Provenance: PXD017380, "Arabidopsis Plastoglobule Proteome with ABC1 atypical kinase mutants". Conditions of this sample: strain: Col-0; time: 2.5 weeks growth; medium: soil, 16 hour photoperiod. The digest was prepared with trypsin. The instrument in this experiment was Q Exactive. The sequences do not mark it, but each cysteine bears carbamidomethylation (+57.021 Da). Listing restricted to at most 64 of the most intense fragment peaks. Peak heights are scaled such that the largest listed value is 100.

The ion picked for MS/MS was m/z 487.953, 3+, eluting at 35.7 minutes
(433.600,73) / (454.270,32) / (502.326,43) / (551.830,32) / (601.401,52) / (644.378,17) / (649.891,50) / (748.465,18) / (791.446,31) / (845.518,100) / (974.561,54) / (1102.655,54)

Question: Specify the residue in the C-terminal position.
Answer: K (lysine).

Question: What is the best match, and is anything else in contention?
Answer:
* YPVKEPFVELLK	firm, 99%

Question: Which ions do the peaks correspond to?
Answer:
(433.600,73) y11+++ / (454.270,32) internal PVKE / (502.326,43) y4 / (551.830,32) y9++ / (601.401,52) y5 / (644.378,17) none / (649.891,50) y11++ / (748.465,18) y6 / (791.446,31) none / (845.518,100) y7 / (974.561,54) y8 / (1102.655,54) y9